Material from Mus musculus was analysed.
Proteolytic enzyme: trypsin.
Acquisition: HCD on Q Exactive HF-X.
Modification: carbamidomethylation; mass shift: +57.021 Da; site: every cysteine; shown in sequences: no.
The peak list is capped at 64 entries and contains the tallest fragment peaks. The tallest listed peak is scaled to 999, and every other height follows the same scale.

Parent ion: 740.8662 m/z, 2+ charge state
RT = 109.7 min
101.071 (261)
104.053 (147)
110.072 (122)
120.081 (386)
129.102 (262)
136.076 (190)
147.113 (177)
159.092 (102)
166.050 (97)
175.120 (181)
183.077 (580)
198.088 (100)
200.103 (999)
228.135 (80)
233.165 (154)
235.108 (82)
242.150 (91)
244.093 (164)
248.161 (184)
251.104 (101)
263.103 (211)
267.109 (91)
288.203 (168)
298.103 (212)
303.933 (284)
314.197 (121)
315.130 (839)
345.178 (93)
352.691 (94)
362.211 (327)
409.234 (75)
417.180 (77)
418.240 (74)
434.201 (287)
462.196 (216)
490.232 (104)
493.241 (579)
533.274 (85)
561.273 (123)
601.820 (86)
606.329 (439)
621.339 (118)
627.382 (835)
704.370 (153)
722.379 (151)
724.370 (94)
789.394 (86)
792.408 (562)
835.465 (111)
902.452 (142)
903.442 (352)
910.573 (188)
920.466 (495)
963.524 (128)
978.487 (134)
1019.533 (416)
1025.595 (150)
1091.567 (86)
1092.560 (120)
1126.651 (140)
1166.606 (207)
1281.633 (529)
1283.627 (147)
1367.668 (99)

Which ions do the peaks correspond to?
147.11 → y1 +K
248.16 → y2 +T
493.24 → y4 +MN
606.33 → y5 +L
792.41 → y6 +W
920.47 → y7 +Q
1019.53 → y8 +V
1166.61 → y9 +F
1281.63 → y10 +D
200.10 → b2 +AQ
315.13 → b3 +D
462.20 → b4 +F
561.27 → b5 +V
129.10 → y1-18
345.18 → y3-17
902.45 → y7-18
903.44 → y7-17
183.08 → b2-17
298.10 → b3-17
434.20 → a4
533.27 → a5
228.14 → int(VQ)
235.11 → int(DF-28)
244.09 → int(QD)
263.10 → int(DF)
490.23 → int(QDFV)
101.07 → Q immonium
104.05 → M immonium
120.08 → F immonium
159.09 → W immonium

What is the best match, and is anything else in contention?
AQDFVQWLMNTK
Confidence in the match: 99%
Alternative assignments: -
Likely also present: HEIIQTLQMTDGLIPLEIR, 3+, precursor 740.74. Ions: y1 175.12, b2 267.11, y2 288.20, b5 621.34, y5 627.38, b7 835.47, y8 910.57, b8 963.52, y9 1025.60, y10 1126.65, b12 1367.67